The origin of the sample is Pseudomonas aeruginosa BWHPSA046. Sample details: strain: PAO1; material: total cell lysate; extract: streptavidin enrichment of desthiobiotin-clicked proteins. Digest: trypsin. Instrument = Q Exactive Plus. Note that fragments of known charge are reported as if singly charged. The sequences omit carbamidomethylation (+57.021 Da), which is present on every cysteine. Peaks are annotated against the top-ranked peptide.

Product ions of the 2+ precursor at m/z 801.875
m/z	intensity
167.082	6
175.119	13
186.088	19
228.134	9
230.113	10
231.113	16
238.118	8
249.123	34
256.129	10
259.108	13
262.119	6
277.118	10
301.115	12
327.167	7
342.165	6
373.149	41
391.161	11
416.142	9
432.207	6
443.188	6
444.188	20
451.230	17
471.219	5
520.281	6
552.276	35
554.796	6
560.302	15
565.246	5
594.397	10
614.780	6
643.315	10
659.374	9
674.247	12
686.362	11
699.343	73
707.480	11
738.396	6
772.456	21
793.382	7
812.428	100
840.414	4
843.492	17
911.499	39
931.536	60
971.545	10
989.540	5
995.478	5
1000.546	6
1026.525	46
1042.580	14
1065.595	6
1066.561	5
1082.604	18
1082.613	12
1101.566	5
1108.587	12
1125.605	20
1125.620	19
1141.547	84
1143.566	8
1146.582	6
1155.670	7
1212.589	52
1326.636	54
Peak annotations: y1 (175.119) | y3 (451.230) | y4 (552.276) | y5 (699.343) | y6 (812.428) | y7 (911.499) | y8 (1026.525) | y9 (1141.547) | y10 (1212.589) | y11 (1326.636) | b2 (277.118) | b3 (391.161) | b2-H2O (259.108) | b3-H2O (373.149) | b4-H2O (444.188) | b6-H2O (674.247) | a2 (249.123) | internal NA (186.088) | internal FN (262.119) | internal NAD (301.115) | internal NADD (416.142)
Proposed peptide: EFNADDVLFTFER - 0.99
PTMs: none
Elemental formula: C73H103N17O24
Theoretical neutral mass: 1601.7362 Da
Explained intensity: 61%
Order not fixed by the main ion series: E1-F2, F11-E12